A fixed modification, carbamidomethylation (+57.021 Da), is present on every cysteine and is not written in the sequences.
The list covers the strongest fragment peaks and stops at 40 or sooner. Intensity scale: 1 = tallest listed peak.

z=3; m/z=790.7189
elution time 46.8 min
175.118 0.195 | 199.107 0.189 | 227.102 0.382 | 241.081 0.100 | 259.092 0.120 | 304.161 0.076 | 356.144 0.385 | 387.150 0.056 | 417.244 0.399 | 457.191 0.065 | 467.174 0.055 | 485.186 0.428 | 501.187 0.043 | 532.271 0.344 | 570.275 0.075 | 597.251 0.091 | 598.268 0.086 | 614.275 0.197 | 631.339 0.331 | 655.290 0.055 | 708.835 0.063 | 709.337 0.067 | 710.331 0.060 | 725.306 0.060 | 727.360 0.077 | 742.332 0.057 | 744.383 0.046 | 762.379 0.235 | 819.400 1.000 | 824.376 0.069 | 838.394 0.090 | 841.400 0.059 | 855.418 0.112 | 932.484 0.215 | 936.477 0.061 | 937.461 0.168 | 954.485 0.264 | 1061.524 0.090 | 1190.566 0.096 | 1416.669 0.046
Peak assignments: 175.118 [y1 +R], 304.161 [y2 +E], 417.244 [y3 +L], 532.271 [y4 +D], 631.339 [y5 +V], 762.379 [y6 +M], 819.400 [y7 +G], 932.484 [y8 +L], 1061.524 [y9 +E], 1190.566 [y10 +E], 1416.669 [y12 +PE], 708.835 [y12^2+], 614.275 [b6], 727.360 [b7 +L], 855.418 [b8 +Q], 954.485 [b9 +V], 597.251 [b6-NH3], 710.331 [b7-NH3], 838.394 [b8-NH3], 936.477 [b9-H2O], 937.461 [b9-NH3], 199.107 [internal-PE-CO], 227.102 [internal-PE], 241.081 [internal-EE-H2O], 259.092 [internal-EE], 356.144 [internal-PEE], 387.150 [internal-PSSD], 485.186 [internal-PEEE], 598.268 [internal-PEEEL], 655.290 [internal-PEEELG], 709.337 [y12^2+ iso1]
Leading candidate: LPSSDNLQVPEEELGMVDLER (0.99)
Calculated mass: 2369.1421 Da
Precursor error: -3.0 ppm
Backbone bonds with an ion: 14 of 20
Species: Homo sapiens

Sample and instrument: The material is from Homo sapiens. Digestion was done with trypsin. The peptide ions were fragmented by HCD.